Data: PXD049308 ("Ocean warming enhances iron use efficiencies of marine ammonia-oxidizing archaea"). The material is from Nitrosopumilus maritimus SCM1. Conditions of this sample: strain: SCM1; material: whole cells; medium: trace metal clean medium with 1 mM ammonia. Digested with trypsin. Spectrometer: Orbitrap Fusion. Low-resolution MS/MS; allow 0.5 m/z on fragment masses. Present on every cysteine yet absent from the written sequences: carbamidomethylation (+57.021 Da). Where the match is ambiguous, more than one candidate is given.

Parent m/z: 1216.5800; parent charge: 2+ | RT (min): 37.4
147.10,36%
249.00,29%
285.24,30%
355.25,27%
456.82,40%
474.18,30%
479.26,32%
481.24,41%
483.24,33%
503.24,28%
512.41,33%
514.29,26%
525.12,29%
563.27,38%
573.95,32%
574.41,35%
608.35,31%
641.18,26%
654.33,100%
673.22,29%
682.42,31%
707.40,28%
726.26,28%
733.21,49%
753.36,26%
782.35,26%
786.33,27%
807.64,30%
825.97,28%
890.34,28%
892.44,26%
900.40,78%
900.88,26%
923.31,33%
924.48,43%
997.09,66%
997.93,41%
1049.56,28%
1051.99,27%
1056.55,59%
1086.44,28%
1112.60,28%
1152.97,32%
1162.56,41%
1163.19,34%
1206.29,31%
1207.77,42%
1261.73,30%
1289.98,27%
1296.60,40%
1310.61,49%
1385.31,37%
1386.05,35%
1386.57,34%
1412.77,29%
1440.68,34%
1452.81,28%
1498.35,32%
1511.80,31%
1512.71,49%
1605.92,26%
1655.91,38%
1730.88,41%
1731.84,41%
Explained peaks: 147.10 [y1]; 654.33 [y5]; 1310.61 [y10]; 1730.88 [y14]; 574.41 [b5]; 1207.77 [precursor-H2O++]; 1731.84 [y14 isotope]
Best match: VLTM[Oxidation]IQDGTFNNEWISEYQK, probability 90%
Chemical formula: C108H162N26O36S; Theoretical neutral mass: 2431.1366 Da; Intensity explained: 15%; Backbone bonds with an ion: 5 of 19; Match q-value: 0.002; Taxon: Nitrosopumilus maritimus; Order taken from the database: V1-I5, D7-F10, N11-I15, S16-Q19